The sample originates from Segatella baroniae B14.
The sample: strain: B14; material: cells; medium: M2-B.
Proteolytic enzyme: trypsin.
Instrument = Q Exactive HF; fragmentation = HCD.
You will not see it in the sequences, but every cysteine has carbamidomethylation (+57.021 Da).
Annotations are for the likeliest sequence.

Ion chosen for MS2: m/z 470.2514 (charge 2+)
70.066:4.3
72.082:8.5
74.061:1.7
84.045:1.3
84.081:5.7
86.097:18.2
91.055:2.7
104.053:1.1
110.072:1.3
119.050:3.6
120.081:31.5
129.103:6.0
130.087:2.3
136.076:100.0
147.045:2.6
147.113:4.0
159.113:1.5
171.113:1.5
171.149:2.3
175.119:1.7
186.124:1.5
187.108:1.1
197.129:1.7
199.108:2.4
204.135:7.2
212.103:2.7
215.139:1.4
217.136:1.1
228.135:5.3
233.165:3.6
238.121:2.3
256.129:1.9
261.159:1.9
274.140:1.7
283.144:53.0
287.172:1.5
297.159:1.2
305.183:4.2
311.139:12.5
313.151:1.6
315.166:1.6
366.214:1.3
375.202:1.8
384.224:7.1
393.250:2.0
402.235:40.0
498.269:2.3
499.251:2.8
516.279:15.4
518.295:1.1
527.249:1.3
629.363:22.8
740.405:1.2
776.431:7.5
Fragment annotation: 147.113 (y1 +K), 204.135 (y2 +G), 305.183 (y3 +T), 402.235 (y4 +P), 516.279 (y5 +N), 629.363 (y6 +I), 776.431 (y7 +F), 311.139 (b2 +YF), 129.103 (y1-H2O), 130.087 (y1-NH3), 186.124 (y2-H2O), 187.108 (y2-NH3), 287.172 (y3-H2O), 384.224 (y4-H2O), 498.269 (y5-H2O), 499.251 (y5-NH3), 283.144 (a2), 171.113 (int. PT-CO), 199.108 (int. PT), 212.103 (int. NP), 228.135 (int. IN), 233.165 (int. FI-CO), 238.121 (int. PTG-H2O), 256.129 (int. PTG), 261.159 (int. FI), 313.151 (int. NPT), 375.202 (int. FIN), 70.066 (P immonium), 74.061 (T immonium), 84.081 (K-NH3 immonium), 86.097 (L/I immonium), 120.081 (F immonium), 136.076 (Y immonium)
Peptide: YFINPTGK - high
Calculated monoisotopic mass: 938.4862 Da
Error: +2.2 ppm
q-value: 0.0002
Protein match: S-adenosylmethionine synthase (metK, D8DT36)
Location: 235-242
Species: Segatella baroniae
Measured neutral mass: 938.488 Da
Order taken from the database: none